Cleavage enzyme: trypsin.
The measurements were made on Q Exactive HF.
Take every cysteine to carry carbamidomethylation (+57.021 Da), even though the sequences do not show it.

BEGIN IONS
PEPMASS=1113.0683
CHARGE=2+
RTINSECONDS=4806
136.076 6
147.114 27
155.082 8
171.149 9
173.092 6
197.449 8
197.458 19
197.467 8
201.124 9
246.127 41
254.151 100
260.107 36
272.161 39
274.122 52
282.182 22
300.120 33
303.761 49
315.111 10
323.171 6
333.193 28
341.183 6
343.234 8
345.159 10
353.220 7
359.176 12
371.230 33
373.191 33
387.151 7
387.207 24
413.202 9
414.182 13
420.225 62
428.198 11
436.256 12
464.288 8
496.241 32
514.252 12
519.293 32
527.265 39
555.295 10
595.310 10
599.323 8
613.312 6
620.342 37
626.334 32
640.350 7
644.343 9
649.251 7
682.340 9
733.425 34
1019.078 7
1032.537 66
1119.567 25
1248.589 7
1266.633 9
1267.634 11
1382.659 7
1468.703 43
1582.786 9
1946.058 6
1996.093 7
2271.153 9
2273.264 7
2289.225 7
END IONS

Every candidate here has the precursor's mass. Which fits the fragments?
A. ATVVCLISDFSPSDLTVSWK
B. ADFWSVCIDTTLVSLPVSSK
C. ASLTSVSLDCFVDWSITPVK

A: ATVVCLISDFSPSDLTVSWK.

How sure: secure
Identified fragments: 147.114 = y1+; 333.193 = y2+; 420.225 = y3+; 519.293 = y4+; 620.342 = y5+; 733.425 = y6+; 1032.537 = y9+; 1119.567 = y10+; 1266.633 = y11+; 1468.703 = y13+; 173.092 = b2+; 272.161 = b3+; 371.230 = b4+; 644.343 = b6+; 155.082 = b2-H2O+; 254.151 = b3-H2O+; 353.220 = b4-H2O+; 626.334 = b6-H2O+; 343.234 = a4+; 201.124 = internal TV; 246.127 = internal CL-CO; 260.107 = internal VC; 274.122 = internal CL; 300.120 = internal PSD; 359.176 = internal VVC; 373.191 = internal VCL; 387.151 = internal SPSD; 387.207 = internal CLI; 413.202 = internal PSDL; 514.252 = internal PSDLT; 1267.634 = y11+ 13C